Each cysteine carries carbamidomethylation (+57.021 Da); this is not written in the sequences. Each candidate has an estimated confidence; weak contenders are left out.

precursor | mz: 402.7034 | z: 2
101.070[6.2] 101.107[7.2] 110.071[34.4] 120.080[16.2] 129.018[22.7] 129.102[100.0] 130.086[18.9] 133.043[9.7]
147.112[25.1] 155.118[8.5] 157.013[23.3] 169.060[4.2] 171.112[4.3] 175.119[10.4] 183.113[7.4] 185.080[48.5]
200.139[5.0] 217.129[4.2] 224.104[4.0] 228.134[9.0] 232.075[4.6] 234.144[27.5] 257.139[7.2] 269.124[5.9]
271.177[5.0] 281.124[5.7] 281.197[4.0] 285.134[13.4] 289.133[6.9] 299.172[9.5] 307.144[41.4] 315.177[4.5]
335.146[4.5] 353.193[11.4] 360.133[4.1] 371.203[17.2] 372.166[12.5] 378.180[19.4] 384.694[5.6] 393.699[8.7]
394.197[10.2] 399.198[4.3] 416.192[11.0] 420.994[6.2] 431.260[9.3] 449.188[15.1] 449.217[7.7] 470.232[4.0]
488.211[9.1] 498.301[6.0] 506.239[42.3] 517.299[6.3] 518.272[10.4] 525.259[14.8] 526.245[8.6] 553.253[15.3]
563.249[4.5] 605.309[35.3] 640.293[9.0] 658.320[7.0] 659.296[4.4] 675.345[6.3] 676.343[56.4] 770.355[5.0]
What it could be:
1. QGTFHSK: 0.99
Modifications: none
Elemental formula: C35H53N11O11
Bond coverage: 5 of 6
From protein: CoA-binding domain-containing protein (g.8941, A0A1B6EQS4)
Order not fixed by the main ion series: G2-T3
Marked peaks:
101.070[6.2][a1] 101.107[7.2][immonium K] 110.071[34.4][immonium H] 120.080[16.2][immonium F] 129.018[22.7][n/a] 129.102[100.0][y1-18] 130.086[18.9][y1-17] 133.043[9.7][n/a]
147.112[25.1][y1] 155.118[8.5][n/a] 157.013[23.3][n/a] 169.060[4.2][b2-17] 171.112[4.3][n/a] 175.119[10.4][n/a] 183.113[7.4][n/a] 185.080[48.5][n/a]
200.139[5.0][n/a] 217.129[4.2][n/a] 224.104[4.0][n/a] 228.134[9.0][n/a] 232.075[4.6][n/a] 234.144[27.5][y2] 257.139[7.2][n/a] 269.124[5.9][b3-18]
271.177[5.0][n/a] 281.124[5.7][n/a] 281.197[4.0][n/a] 285.134[13.4][n/a] 289.133[6.9][n/a] 299.172[9.5][n/a] 307.144[41.4][n/a] 315.177[4.5][n/a]
335.146[4.5][n/a] 353.193[11.4][y3-18] 360.133[4.1][n/a] 371.203[17.2][y3] 372.166[12.5][int FHS] 378.180[19.4][n/a] 384.694[5.6][n/a] 393.699[8.7][prec-18^2]
394.197[10.2][n/a] 399.198[4.3][n/a] 416.192[11.0][b4-18] 420.994[6.2][n/a] 431.260[9.3][n/a] 449.188[15.1][n/a] 449.217[7.7][n/a] 470.232[4.0][n/a]
488.211[9.1][n/a] 498.301[6.0][n/a] 506.239[42.3][n/a] 517.299[6.3][n/a] 518.272[10.4][y4] 525.259[14.8][n/a] 526.245[8.6][n/a] 553.253[15.3][b5-18]
563.249[4.5][n/a] 605.309[35.3][n/a] 640.293[9.0][n/a] 658.320[7.0][n/a] 659.296[4.4][n/a] 675.345[6.3][n/a] 676.343[56.4][y6] 770.355[5.0][n/a]

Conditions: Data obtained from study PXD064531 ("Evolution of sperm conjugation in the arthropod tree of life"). Sample conditions: organism: Cuerna striata; material: spermatostyles (pooled from several males); extract: SDS-PAGE gel slice, in-gel tryptic digest; fraction: gel slice 3. The protease here was trypsin. Data acquired on Orbitrap Fusion Lumos.